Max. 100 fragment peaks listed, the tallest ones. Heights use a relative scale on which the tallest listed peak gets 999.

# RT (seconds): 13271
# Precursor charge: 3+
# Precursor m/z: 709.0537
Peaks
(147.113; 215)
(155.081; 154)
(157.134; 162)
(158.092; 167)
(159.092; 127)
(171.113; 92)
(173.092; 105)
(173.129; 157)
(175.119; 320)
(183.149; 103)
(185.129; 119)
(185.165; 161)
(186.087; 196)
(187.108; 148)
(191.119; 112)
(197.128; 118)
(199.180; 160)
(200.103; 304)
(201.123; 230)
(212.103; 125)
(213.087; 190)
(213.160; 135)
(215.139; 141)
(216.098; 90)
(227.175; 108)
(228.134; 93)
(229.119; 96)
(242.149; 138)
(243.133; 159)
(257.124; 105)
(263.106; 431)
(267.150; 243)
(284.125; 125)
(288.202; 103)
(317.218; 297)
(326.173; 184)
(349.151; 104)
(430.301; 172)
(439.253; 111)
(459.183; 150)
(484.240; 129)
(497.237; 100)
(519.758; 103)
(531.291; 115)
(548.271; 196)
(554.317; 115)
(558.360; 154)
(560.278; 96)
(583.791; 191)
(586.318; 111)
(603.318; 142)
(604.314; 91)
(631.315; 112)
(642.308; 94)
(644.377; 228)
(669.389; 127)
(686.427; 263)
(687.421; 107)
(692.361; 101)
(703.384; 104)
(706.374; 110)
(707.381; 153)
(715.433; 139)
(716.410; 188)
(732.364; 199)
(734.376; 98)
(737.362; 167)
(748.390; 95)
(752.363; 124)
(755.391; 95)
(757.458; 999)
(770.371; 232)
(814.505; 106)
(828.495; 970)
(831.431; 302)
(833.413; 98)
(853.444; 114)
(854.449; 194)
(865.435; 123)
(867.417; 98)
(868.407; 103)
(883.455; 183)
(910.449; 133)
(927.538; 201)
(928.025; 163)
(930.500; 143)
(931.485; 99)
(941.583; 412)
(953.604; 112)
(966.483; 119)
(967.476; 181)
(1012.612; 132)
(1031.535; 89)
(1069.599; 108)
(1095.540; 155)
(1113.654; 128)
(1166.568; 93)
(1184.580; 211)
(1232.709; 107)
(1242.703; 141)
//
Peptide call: GAAGSDPTLLETALAAQQLGLK (high)
PTMs: none; Calculated monoisotopic mass: 2124.1426 Da; Matched intensity: 36%; Cleavages seen: 15 of 21
Fragment assignments: 147.113 -> y1; 200.103 -> b3; 216.098 -> int(AGS); 257.124 -> b4; 317.218 -> y3; 430.301 -> y4; 459.183 -> b6; 554.317 -> int(PTLLE); 558.360 -> y5; 669.389 -> y6-NH3; 686.427 -> y6; 703.384 -> prec-NH3(3+); 752.363 -> b9-H2O; 757.458 -> y7; 770.371 -> b9; 828.495 -> y8; 865.435 -> b10-H2O; 883.455 -> b10; 941.583 -> y9; 1012.612 -> y10; 1095.540 -> b12-H2O; 1113.654 -> y11; 1166.568 -> b13-H2O; 1184.580 -> b13; 1242.703 -> y12

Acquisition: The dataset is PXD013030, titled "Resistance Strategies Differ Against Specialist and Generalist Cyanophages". Recorded for this sample: organism: Synechococcus; treatment: cyanophage infection. Peptides were generated by digestion with trypsin. Tandem mass spectra were obtained on Q Exactive by means of HCD fragmentation.